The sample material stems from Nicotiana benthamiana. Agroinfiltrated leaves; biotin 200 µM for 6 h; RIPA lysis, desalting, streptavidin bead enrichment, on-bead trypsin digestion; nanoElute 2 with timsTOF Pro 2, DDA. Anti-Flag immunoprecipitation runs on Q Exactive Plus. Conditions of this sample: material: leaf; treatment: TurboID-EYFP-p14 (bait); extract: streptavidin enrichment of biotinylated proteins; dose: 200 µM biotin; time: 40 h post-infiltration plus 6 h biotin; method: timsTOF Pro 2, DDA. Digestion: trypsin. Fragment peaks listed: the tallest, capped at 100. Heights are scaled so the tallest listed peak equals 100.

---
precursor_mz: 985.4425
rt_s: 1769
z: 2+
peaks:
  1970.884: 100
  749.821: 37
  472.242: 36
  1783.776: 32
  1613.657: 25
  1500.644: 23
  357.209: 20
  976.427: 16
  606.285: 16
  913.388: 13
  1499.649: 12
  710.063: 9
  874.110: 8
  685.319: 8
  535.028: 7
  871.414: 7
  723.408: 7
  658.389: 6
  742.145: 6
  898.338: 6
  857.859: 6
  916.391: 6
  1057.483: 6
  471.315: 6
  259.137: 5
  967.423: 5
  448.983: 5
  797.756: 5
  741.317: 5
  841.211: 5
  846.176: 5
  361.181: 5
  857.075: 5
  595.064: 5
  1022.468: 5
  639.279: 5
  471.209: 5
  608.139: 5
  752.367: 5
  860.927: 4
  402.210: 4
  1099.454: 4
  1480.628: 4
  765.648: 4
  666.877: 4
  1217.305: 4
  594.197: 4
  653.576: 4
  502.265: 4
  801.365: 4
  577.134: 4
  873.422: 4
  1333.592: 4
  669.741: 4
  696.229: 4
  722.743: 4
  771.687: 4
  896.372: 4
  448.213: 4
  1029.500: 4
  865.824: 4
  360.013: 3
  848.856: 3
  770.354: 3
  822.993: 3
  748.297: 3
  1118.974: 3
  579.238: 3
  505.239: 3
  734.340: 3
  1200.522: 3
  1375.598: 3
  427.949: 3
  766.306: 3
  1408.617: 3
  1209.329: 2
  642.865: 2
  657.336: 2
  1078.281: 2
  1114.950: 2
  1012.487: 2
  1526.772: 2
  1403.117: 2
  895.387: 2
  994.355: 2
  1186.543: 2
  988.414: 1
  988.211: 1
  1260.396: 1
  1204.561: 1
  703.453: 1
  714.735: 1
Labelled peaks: y3 +ADR (361.18) | y4 +S (448.21) | y5 +G (505.24) | y6 +T (606.29) | y7 +C[+57.0215] (766.31) | y8 +F (913.39) | y9 +W (1099.45) | y10 +T (1200.52) | y13^2 +PSN (749.82) | y14 +D (1613.66) | y16 +AV (1783.78) | b4 (357.21) | b5 +D (472.24) | b8 +PSN (770.35) | b9 +T (871.41) | b10 +W (1057.48) | b11 +F (1204.56) | y7-H2O (748.30) | y8-H2O (895.39) | y8-NH3 (896.37) | y13-H2O (1480.63) | y13-NH3^2 (741.32) | b8-H2O (752.37) | b11-H2O (1186.54) | a10 (1029.50) | prec-H2O^2 (976.43)
Proposed sequence: SVAVDPSNTWFC[+57.0215]TGSADR - 0.99
Modified residues: carbamidomethylation on C12
Calculated monoisotopic mass: 1968.8636 Da
Precursor mass error: +3.5 ppm
Intensity explained: 40%
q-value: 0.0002
Residues the ladder does not order: S1-V2, A3-V4, P6-N8, A16-R18